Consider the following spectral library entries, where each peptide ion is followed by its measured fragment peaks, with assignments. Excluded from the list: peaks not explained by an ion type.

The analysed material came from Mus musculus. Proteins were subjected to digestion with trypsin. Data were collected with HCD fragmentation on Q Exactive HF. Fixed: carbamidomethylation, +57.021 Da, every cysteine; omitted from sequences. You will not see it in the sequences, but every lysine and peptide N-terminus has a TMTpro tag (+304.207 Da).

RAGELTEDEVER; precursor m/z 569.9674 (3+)
1247.575 (18) (y11)
1176.618 (9) (b8)
1176.536 (11) (y10)
990.475 (15) (y8)
877.391 (22) (y7)
814.474 (5) (b5-NH3)
776.342 (15) (y6)
758.333 (4) (y6-H2O)
718.417 (3) (b4)
701.391 (28) (b4-NH3)
653.335 (24) (b9 2+)
647.300 (26) (y5)
630.274 (4) (y5-NH3)
588.813 (63) (b8 2+)
572.348 (13) (b3-NH3)
532.273 (67) (y4)
531.300 (10) (b7 2+)
515.326 (9) (b2-NH3)
514.262 (13) (y4-H2O)
466.779 (6) (b6 2+)
457.773 (5) (b6-H2O 2+)
403.230 (29) (y3)
359.712 (14) (b4 2+)
346.124 (5) (internal TED)
305.215 (5) (tag ion)
304.162 (8) (y2)
287.135 (13) (y2-NH3)
245.077 (9) (internal ED)
231.162 (6) (b1 2+)
231.098 (4) (internal TE)
229.118 (8) (internal EV)
201.124 (4) (internal EV-CO)
175.119 (100) (y1)
158.093 (16) (y1-NH3)
157.109 (7) (y1-H2O)
Confidence in the match: 0.99